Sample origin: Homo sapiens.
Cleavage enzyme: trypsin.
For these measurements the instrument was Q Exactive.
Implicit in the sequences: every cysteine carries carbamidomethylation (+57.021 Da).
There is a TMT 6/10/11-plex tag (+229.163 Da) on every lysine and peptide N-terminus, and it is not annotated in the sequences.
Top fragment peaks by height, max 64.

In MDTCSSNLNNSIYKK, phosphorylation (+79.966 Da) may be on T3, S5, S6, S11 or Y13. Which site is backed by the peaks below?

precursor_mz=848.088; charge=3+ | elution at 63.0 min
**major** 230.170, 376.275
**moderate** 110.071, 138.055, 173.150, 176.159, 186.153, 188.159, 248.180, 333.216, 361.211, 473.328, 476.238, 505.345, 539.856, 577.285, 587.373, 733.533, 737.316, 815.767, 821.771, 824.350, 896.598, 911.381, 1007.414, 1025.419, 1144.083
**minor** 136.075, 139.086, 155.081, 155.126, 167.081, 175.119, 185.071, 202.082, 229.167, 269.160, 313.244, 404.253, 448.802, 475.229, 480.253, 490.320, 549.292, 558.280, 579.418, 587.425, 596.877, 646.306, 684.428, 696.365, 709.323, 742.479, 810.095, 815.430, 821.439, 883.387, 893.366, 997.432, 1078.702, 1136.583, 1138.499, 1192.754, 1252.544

The modified site is S11, giving MDTCSSNLNNS[Phospho]IYKK. Modification at S11 explains y3^2+ at 448.802, y4^2+ at 505.345 and y3 at 896.598; modification at Y13 does not. S11, not S6, is consistent with b6 at 911.381, b7 at 1025.419 and b8 at 1138.499. A fit to b5 at 824.350, b6 at 911.381 and b7 at 1025.419 is obtained with S11 and not with S5.

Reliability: strong, 90%
Peak identities:
m/z 376.275: y1
m/z 733.533: y2
m/z 896.598: y3
m/z 448.802: y3^2+
m/z 505.345: y4^2+
m/z 361.211: b1
m/z 476.238: b2
m/z 577.285: b3
m/z 737.316: b4
m/z 824.350: b5
m/z 911.381: b6
m/z 1025.419: b7
m/z 1138.499: b8
m/z 1252.544: b9
m/z 1078.702: y5-H3PO4
m/z 539.856: y5-H3PO4^2+
m/z 1192.754: y6-H3PO4
m/z 596.877: y6-H3PO4^2+
m/z 893.366: b6-H2O
m/z 1007.414: b7-H2O
m/z 333.216: a1
m/z 549.292: a3
m/z 709.323: a4
m/z 883.387: a6
m/z 997.432: a7
m/z 815.430: precursor-H3PO4^3+
m/z 136.075: Y immonium
m/z 230.170: whole tag